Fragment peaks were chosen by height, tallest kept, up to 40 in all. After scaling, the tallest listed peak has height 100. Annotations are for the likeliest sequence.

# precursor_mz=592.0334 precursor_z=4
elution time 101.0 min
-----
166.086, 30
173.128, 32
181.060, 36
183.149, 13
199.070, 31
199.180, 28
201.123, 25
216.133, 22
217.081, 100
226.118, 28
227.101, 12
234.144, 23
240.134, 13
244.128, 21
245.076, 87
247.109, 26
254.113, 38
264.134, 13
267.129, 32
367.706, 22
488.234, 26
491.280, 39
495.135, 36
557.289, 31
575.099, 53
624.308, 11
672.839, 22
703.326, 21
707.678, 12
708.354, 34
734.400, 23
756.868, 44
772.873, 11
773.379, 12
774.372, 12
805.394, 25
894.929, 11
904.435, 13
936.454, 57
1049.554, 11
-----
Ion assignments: 234.14 [y2], 491.28 [y5], 734.40 [y7], 367.71 [y7²⁺], 936.45 [y9], 1049.55 [y10], 672.84 [y13²⁺], 708.35 [y14²⁺], 772.87 [y15²⁺], 707.68 [y20³⁺], 245.08 [b2], 216.13 [y2-H2O], 217.08 [a2], 173.13 [internal-IS-CO], 201.12 [internal-IS], 244.13 [internal-DK], 773.38 [y15²⁺ iso1]
Best match: DEFSVDKEASAHISDDKSGLSK 90%
Molecular formula: C99H157N27O40
Theoretical neutral mass: 2364.1081 Da
Mass error: -1.5 ppm
Explained intensity: 49%
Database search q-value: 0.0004
Neutral mass: 2364.104 Da
Order not shown by the fragments: D1-E2, F3-K7, S10-H12, S14-D15, D16-K17, S18-L20, S21-K22

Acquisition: Species in the dataset: Macaca mulatta and Rattus norvegicus. The sample: material: dorsolateral prefrontal cortex; time: 19.5 years of age; age group: aged, low tau phosphorylation; extract: heat-stable fraction, TiO2 phosphopeptide enrichment. Protease used: trypsin. What were the spectra measured on? Q Exactive.